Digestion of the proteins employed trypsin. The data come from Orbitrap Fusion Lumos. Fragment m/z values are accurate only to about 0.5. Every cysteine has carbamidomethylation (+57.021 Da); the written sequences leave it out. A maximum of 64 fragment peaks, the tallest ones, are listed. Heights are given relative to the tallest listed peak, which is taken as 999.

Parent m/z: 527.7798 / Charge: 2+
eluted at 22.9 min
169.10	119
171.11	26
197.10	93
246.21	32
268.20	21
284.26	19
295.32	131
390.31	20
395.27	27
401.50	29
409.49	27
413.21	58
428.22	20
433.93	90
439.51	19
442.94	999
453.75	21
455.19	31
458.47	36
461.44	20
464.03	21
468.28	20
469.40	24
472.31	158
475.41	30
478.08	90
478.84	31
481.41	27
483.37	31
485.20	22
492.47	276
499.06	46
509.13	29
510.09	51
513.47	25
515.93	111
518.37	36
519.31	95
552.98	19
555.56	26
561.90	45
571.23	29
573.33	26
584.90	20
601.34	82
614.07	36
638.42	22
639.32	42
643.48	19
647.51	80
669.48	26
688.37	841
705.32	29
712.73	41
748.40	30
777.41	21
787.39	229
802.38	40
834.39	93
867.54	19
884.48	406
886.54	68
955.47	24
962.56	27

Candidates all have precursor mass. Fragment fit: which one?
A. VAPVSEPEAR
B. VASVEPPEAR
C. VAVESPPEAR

Answer A: VAPVSEPEAR.

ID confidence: 0.99
Marked peaks:
y2: 246.21
y4: 472.31
y5: 601.34
y6: 688.37
y7: 787.39
y8: 884.48
y8^2: 442.94
y9: 955.47
y9^2: 478.08
b2: 171.11
b3: 268.20
y4-NH3: 455.19
y8-H2O^2: 433.93